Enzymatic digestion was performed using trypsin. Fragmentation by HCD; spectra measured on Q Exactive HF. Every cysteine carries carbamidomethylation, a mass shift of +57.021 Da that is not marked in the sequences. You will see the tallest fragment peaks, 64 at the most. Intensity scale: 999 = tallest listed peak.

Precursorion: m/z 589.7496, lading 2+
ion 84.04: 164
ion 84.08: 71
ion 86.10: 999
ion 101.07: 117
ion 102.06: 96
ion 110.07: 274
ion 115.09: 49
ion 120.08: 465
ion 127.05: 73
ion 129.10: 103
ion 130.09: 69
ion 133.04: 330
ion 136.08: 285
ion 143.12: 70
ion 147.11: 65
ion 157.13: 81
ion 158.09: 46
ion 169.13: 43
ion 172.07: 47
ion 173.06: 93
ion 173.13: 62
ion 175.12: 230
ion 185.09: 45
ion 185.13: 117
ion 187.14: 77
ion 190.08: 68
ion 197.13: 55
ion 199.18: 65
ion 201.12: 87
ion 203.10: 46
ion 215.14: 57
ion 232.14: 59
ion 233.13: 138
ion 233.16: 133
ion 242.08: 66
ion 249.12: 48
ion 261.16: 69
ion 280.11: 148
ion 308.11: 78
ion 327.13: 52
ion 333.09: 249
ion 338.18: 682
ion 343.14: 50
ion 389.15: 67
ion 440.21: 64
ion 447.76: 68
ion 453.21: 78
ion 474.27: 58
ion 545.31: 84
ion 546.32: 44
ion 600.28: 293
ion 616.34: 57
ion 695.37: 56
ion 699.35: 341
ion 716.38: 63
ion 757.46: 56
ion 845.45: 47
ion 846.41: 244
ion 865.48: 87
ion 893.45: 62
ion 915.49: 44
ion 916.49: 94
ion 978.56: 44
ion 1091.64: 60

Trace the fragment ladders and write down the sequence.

The 2+ precursor at m/z 589.7496 corresponds to a neutral mass of 1177.485 Da.

The y-ion series, read from the C-terminus, with a start of 19.018 (water plus a proton):
y1 175.12: +156.10 = R
y2 338.18: +163.06 = Y
y3 453.21: +115.03 = D
y4 600.28: +147.07 = F
y5 699.35: +99.07 = V
y6 846.41: +147.06 = F
Spacing between the final y ion and MH+: 332.08 = a gap, not read here

b series from the N-terminal end, starting value H+ (1.007):
b2 173.06: +172.05 = possibly D + G (order not shown)
b3 333.09: +160.03 = C(+57.02)

What the steps support is [gap 172.05]CFVFDYR; they leave the rest open.

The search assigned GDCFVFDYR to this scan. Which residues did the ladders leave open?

GD accounts for the 172.05 gap (calc. 172.048).
Its calculated mass is 1177.486 Da, and the precursor gives 1177.485.

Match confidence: very strong, 99%
Fragment matches:
175.12 → y1 +R
338.18 → y2 +Y
453.21 → y3 +D
600.28 → y4 +F
699.35 → y5 +V
846.41 → y6 +F
173.06 → b2 +GD
333.09 → b3 +C
158.09 → y1-NH3
120.08 → immonium F
133.04 → immonium C(cam)
136.08 → immonium Y